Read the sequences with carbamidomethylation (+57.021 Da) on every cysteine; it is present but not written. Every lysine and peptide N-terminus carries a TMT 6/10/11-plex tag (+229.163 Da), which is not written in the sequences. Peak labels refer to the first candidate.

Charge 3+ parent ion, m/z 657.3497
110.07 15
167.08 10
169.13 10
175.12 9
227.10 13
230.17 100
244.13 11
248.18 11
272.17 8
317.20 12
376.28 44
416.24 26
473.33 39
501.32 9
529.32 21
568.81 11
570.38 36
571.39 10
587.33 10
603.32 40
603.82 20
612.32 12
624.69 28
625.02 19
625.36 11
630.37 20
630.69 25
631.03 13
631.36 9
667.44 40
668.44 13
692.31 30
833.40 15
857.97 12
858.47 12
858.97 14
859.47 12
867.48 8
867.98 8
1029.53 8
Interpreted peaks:
y1	175.12
b2	473.33
b3	570.38
b4	667.44
b6++	603.32
y10+++ or b9-H3PO4+++	529.32
parent-H3PO4+++	624.69
b3 isotope	571.39
b4 isotope	668.44
Peptide matches:
  RSPPKT[Phospho]MCWLR	low, 50%
  RS[Phospho]PPKTMCWLR	low, 45%

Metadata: Sample species: Mus musculus. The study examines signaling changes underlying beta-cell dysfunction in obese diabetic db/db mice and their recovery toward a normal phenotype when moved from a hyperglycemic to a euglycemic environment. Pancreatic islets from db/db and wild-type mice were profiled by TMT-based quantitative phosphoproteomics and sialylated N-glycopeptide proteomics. Sample details: strain: C57BL/6J; material: pancreatic islets. Fragment tolerance: 0.5 m/z.